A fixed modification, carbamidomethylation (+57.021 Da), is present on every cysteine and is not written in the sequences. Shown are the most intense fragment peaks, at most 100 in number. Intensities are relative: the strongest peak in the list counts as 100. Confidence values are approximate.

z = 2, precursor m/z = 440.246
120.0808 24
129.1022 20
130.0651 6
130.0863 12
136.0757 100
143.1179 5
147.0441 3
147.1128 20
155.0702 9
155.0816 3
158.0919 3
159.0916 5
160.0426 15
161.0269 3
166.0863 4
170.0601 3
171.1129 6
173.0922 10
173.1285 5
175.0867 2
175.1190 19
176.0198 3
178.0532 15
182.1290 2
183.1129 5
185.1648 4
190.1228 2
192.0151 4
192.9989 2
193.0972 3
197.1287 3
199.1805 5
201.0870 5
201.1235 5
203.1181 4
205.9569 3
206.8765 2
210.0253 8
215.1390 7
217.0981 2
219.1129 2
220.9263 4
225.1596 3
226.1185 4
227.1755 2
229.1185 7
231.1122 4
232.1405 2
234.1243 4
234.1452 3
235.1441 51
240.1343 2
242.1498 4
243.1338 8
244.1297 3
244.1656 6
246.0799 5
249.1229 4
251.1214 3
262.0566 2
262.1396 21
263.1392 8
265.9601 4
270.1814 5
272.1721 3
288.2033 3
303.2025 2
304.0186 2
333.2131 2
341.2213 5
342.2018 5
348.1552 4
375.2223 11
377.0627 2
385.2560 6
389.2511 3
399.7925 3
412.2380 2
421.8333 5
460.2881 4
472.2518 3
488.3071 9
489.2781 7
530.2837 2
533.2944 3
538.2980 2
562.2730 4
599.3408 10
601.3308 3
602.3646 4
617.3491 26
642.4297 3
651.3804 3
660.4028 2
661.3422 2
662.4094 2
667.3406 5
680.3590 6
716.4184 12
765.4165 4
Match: YVELLDK
Match confidence: very strong
Mods: none
Theoretical neutral mass: 878.4749 Da
Intensity explained: 49%
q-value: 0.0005
Neutral mass: 878.477 Da
Order taken from the database: none
Ions assigned: 129.10: y1-H2O, 130.09: y1-NH3, 136.08: Imm-Y, 147.11: y1, 199.18: int. LL-CO, 201.12: int. VE-CO, 215.14: int. EL-CO, 227.18: int. LL, 229.12: int. VE, 235.14: a2, 243.13: int. EL, 244.13: y2-H2O, 262.14: y2, 263.14: b2, 342.20: int. VEL, 375.22: y3, 488.31: y4, 599.34: y5-H2O, 617.35: y5, 716.42: y6

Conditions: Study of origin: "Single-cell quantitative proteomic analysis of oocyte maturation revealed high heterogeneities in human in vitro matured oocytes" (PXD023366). Taxon: Homo sapiens. Conditions of this sample: material: oocyte (single cell); time: germinal vesicle stage; treatment: none (immature). Digestion protease: trypsin. Mass spectrometer Q Exactive HF, fragmentation HCD.